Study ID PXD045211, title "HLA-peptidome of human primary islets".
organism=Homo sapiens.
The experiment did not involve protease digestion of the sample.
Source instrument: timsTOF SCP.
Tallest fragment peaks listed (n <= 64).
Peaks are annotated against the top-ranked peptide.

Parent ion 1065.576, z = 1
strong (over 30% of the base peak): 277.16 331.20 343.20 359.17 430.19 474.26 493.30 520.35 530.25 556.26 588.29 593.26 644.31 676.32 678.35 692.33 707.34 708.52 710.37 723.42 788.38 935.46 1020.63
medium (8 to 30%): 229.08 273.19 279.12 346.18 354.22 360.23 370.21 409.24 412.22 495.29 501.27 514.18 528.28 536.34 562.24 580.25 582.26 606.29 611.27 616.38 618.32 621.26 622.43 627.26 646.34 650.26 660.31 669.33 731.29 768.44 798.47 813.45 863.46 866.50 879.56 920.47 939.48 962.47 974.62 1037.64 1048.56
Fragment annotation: 360.23 (y3 +VNK); 474.26 (y4 +N); 676.32 (y6 +SD); 277.16 (b2 +IY); 935.46 (y8-NH3); 788.38 (b7-NH3); 1048.56 (precursor-NH3)
Leading candidate: IYISDNVNK
P(correct): 90%
Modifications: none; Calculated monoisotopic mass: 1064.5502 Da; Explained intensity: 14%; Backbone bonds with an ion: 4 of 8; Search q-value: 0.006; Protein's organism: Homo sapiens; Observed mass: 1064.569 Da; Residues the ladder does not order: I1-Y2, S4-D5, V7-K9